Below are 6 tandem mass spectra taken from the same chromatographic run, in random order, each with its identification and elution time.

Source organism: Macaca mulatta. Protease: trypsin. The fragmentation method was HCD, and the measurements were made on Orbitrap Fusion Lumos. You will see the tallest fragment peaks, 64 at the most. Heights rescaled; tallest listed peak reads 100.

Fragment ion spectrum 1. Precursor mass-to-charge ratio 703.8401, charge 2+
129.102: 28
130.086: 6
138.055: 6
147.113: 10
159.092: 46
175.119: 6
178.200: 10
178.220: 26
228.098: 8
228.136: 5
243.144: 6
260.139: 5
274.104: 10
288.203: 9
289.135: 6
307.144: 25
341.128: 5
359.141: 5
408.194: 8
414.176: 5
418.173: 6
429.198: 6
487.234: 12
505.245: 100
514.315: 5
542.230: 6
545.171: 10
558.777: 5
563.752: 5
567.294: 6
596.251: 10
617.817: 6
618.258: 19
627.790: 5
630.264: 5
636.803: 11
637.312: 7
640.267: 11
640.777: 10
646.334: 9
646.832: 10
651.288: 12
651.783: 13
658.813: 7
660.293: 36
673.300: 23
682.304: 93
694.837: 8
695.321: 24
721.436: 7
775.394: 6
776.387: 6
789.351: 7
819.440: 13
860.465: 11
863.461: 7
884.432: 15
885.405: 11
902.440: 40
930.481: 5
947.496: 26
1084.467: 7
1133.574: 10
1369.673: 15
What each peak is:
y_1+ +K	147.113
y_2+ +C[+57.0215]	307.144
y_3+ +T	408.194
y_4+ +P	505.245
y_7+ +NKI	860.465
y_8+ +S	947.496
y_9+ +W	1133.574
y_9++	567.294
y_10++ +T	617.817
y_11++ +G	646.334
b_3+ +DGT	274.104
b_7+	789.351
b_8+ +I	902.440
y_1-H2O+	129.102
y_1-NH3+	130.086
y_2-H2O+	289.135
y_4-H2O+	487.234
y_8-NH3+	930.481
y_9-NH3++	558.777
b_8-H2O+	884.432
b_8-NH3+	885.405
parent-H2O++	694.837
parent-NH3++	695.321
internal NK	243.144
internal PTC[+57.0215]-H2O	341.128
internal PTC[+57.0215]	359.141
W immonium	159.092
y_11++ M+1	646.832
Potential peptides:
#1 DGTWSNKIPTC[+57.0215]K (confidence 99%)
Eluted at 39.7 min

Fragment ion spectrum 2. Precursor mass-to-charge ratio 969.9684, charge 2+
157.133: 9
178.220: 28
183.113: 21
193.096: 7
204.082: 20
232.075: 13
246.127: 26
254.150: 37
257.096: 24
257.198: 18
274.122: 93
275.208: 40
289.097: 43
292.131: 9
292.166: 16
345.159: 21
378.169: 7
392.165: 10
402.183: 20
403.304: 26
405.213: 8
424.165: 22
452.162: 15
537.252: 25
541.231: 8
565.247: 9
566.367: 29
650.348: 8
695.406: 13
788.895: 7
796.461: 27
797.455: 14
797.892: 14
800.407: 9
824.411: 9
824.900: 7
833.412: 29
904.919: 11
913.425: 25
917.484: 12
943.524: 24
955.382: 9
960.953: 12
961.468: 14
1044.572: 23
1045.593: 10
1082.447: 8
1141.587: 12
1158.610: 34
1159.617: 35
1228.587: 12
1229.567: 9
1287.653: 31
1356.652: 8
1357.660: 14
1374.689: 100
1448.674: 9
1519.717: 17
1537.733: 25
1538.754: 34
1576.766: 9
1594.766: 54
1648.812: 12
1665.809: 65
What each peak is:
y_2+ +KK	275.208
y_3+ +K	403.304
y_4+ +Y	566.367
y_5+ +E	695.406
y_6+ +T	796.461
y_7+ +F	943.524
y_8+ +T	1044.572
y_9+ +N	1158.610
y_10+ +E	1287.653
y_11+ +S	1374.689
y_12+ +Y	1537.733
y_13+ +G	1594.766
y_13++	797.892
y_14+ +A	1665.809
y_14++	833.412
y_15++ +C[+57.0215]	913.425
b_2+ +LC[+57.0215]	274.122
b_3+ +A	345.159
b_4+ +G	402.183
b_5+ +Y	565.247
y_2-H2O+	257.198
y_9-NH3+	1141.587
y_11-NH3+	1357.660
y_13-H2O+	1576.766
y_13-H2O++	788.895
y_14-H2O++	824.411
y_14-NH3++	824.900
y_15-NH3++	904.919
a_2+	246.127
a_5+	537.252
parent-H2O++	960.953
parent-NH3++	961.468
internal C[+57.0215]A-CO	204.082
internal C[+57.0215]A	232.075
internal C[+57.0215]AG	289.097
internal AGY	292.131
internal YK	292.166
internal FTE	378.169
internal C[+57.0215]AGY	452.162
internal FTEY	541.231
y_9+ M+1	1159.617
Potential peptides:
#1 LC[+57.0215]AGYSENTFTEYKKK (confidence 99%)
Eluted at 37.7 min

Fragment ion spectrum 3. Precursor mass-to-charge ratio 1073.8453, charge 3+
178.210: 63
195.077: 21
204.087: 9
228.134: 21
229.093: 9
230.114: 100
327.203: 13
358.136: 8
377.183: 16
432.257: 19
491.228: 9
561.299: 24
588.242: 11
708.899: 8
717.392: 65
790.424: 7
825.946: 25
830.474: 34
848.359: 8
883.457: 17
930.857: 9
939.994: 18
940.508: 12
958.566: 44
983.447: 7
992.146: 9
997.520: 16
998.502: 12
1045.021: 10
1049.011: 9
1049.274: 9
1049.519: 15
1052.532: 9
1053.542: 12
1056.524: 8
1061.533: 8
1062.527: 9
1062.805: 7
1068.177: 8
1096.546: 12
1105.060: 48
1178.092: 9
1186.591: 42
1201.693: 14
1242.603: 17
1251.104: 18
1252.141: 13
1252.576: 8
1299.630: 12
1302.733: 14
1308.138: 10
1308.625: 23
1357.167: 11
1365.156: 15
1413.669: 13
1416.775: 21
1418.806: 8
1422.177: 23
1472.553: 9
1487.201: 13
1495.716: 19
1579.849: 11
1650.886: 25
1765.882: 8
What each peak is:
y_4+	432.257
y_5+ +E	561.299
y_7+ +GV	717.392
y_8+ +I	830.474
y_9+ +K	958.566
y_11+ +KD	1201.693
y_12+ +T	1302.733
y_13+ +N	1416.775
y_13++	708.899
y_14+ +Y	1579.849
y_14++	790.424
y_15+ +A	1650.886
y_15++	825.946
y_16+ +D	1765.882
y_16++	883.457
y_17++ +L	939.994
y_18++ +D	997.520
y_19++ +Q	1061.533
y_20++ +S	1105.060
y_21++ +Y	1186.591
y_22++ +E	1251.104
y_23++ +N	1308.138
y_24++ +N	1365.156
y_25++ +N	1422.177
y_26++ +F	1495.716
b_2+ +TQ	230.114
b_3+ +F	377.183
b_4+ +N	491.228
b_7+ +NNE	848.359
y_19-H2O++	1052.532
y_20-NH3++	1096.546
y_21-NH3++	1178.092
y_22-NH3++	1242.603
y_23-NH3++	1299.630
y_25-NH3++	1413.669
y_26-NH3++	1487.201
b_5-NH3+	588.242
parent-NH3+++	1068.177
internal NN	229.093
internal NNE	358.136
Potential peptides:
#1 TQFNNNEYSQDLDAYNTKDKIGVELSGR (confidence 99%)
Eluted at 77.5 min

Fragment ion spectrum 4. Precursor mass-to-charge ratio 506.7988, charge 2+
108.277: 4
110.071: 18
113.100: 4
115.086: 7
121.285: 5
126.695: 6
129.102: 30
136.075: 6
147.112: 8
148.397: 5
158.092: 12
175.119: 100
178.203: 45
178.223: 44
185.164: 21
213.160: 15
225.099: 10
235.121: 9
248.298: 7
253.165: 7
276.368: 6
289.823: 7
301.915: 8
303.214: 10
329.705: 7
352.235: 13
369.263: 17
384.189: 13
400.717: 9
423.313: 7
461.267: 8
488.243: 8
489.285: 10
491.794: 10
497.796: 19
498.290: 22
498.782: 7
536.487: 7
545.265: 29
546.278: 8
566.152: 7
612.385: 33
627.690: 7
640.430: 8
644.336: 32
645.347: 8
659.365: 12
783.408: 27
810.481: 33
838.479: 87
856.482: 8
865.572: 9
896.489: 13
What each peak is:
y_1+ +R	175.119
y_4+ +SPE	488.243
y_5+ +G	545.265
y_6+ +V	644.336
y_7++ +R	400.717
b_2+ +VL	213.160
b_3+ +R	369.263
b_6+ +VGS	612.385
b_8+ +PE	838.479
y_1-NH3+	158.092
y_3-NH3+	384.189
y_7-NH3+	783.408
y_8-NH3+	896.489
b_3-NH3+	352.235
a_2+	185.164
a_8+	810.481
parent-H2O++	497.796
parent-NH3++	498.290
Potential peptides:
#1 VLRVGSPER (confidence 99%)
Eluted at 27.0 min

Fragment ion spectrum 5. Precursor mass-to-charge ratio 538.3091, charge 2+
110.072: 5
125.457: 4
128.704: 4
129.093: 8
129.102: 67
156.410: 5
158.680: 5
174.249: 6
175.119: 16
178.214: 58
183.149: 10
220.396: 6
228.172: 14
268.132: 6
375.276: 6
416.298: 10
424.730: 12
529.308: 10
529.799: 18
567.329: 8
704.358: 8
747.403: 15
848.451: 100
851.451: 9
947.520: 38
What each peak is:
y_1+ +R	175.119
y_3+ +LK	416.298
y_6+ +SED	747.403
y_7+ +T	848.451
y_7++	424.730
y_8+ +V	947.520
b_2+ +KV	228.172
parent-H2O++	529.308
parent-NH3++	529.799
Potential peptides:
#1 KVTSEDLKR (confidence 99%)
Eluted at 21.9 min

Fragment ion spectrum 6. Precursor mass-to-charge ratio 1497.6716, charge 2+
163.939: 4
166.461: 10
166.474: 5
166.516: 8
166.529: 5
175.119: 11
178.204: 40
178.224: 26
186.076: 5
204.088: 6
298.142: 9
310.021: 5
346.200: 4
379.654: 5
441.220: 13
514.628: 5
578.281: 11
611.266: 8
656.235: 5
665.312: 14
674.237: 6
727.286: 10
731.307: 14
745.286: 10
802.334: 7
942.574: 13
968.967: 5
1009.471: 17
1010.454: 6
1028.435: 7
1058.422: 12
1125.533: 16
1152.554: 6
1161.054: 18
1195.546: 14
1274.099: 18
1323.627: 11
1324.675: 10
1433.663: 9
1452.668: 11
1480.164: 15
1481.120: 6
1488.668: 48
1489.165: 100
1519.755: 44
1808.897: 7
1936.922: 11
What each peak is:
y_1+ +R	175.119
y_3+ +HE	441.220
y_4+ +H	578.281
y_5+ +S	665.312
y_8+ +C[+57.0215]AL	1009.471
y_9+ +W	1195.546
y_10+ +K	1323.627
y_12+ +PV	1519.755
y_15+ +EC[+57.0215]K	1936.922
y_15++	968.967
y_18++ +PTD	1125.533
y_19++ +A	1161.054
y_21++ +PE	1274.099
b_6+	674.237
b_7+ +A	745.286
b_10+ +PTD	1058.422
y_19-NH3++	1152.554
b_6-H2O+	656.235
b_7-H2O+	727.286
parent-H2O++	1488.668
parent-NH3++	1489.165
internal PEA	298.142
internal PEAPTD	611.266
internal PTDEC[+57.0215]K	731.307
Potential peptides:
#1 EGTC[+57.0215]PEAPTDEC[+57.0215]KPVKWC[+57.0215]ALSHHER (confidence 99%)
Eluted at 36.9 min